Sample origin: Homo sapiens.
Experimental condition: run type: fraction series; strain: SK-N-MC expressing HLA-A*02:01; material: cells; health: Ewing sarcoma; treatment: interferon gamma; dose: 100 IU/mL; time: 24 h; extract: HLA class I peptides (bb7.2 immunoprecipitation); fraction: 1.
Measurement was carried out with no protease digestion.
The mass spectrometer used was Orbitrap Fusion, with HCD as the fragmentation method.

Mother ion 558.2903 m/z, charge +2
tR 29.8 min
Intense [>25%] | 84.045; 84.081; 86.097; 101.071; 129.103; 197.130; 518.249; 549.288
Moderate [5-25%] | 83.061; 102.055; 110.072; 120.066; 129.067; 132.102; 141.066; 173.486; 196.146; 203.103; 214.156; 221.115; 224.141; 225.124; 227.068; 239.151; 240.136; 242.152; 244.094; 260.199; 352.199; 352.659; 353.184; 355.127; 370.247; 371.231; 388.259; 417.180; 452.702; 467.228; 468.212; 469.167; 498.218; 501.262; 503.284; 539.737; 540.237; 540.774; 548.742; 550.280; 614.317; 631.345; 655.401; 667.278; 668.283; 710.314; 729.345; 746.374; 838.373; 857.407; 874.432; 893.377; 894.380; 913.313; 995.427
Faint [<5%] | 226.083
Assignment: QLQDQDQKL (99%)
Formula: C46H78N14O18
Monoisotopic mass: 1114.5619 Da
Cleavages seen: 7 of 8
Organism: Homo sapiens
Precursor neutral mass: 1114.566 Da
Order taken from the database: Q1-L2
Marked peaks:
- 132.102: y_1
- 260.199: y_2
- 388.259: y_3
- 503.284: y_4
- 631.345: y_5
- 746.374: y_6
- 874.432: y_7
- 242.152: b_2
- 370.247: y_3-H2O
- 371.231: y_3-NH3
- 614.317: y_5-NH3
- 729.345: y_6-NH3
- 857.407: y_7-NH3
- 224.141: b_2-H2O
- 225.124: b_2-NH3
- 352.199: b_3-H2O
- 353.184: b_3-NH3
- 467.228: b_4-H2O
- 468.212: b_4-NH3
- 710.314: b_6-H2O
- 838.373: b_7-H2O
- 101.071: a_1
- 214.156: a_2
- 549.288: prec-H2O(2+)
- 84.045: imm Q-NH3
- 84.081: imm K-NH3
- 86.097: imm L/I